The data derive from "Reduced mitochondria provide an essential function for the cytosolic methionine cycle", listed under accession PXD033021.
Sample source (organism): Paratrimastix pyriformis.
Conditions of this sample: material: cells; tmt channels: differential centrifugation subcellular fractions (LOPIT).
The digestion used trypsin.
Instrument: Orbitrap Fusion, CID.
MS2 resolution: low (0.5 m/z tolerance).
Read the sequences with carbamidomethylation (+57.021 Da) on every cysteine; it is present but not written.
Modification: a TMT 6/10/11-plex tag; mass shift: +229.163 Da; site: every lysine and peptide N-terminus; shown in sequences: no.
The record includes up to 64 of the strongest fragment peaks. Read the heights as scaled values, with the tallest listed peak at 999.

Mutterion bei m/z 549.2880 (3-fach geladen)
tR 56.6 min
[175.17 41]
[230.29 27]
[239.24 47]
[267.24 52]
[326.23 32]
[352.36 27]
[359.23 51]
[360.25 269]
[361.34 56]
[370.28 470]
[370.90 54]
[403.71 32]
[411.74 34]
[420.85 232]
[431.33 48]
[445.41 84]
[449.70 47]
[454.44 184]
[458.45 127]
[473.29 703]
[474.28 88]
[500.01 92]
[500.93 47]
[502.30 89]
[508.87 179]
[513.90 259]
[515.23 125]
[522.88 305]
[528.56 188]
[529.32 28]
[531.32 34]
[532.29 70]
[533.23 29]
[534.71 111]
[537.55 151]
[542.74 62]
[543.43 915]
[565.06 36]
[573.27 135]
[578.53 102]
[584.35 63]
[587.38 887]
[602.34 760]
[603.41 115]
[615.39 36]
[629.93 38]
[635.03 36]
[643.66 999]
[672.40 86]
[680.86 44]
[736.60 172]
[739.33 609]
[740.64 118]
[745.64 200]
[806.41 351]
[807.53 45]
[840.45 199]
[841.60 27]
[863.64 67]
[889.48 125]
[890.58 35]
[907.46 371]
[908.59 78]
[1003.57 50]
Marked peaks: {"y1": 175.17, "y3": 360.25, "y4": 473.29, "y5": 602.34, "y6": 739.33, "y6 2+": 370.28, "y7": 840.45, "y7 2+": 420.85, "y8": 1003.57, "y8 2+": 502.30, "b1": 359.23, "b3": 515.23, "b5": 806.41, "b6": 907.46, "b6 2+": 454.44, "b7 2+": 522.88, "b8 2+": 587.38, "b10 2+": 672.40, "b11 2+": 736.60, "y5-H2O": 584.35, "y7-H2O 2+": 411.74, "b6-H2O": 889.48, "b6-H2O 2+": 445.41, "b7-H2O 2+": 513.90, "b8-H2O 2+": 578.53, "a4": 615.39, "prec-H2O 3+": 543.43, "y3 M+1": 361.34, "y4 M+1": 474.28, "y5 M+1": 603.41, "b5 M+1": 807.53, "y7 M+1": 841.60, "b6-H2O M+1": 890.58, "b6 M+1": 908.59}
Top candidate: EVGQYTHEIGQR - secure
PTMs: only the fixed ones
Elemental formula: C68[13C]4H113N20[15N]O23
Error: -0.1 ppm
Intensity explained: 72%
Cleavages seen: 10 of 11
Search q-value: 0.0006
Source protein: Atrazine chlorohydrolase (PAPYR_8867, A0ABQ8U9P2)
Organism: Paratrimastix pyriformis
Precursor neutral mass: 1644.842 Da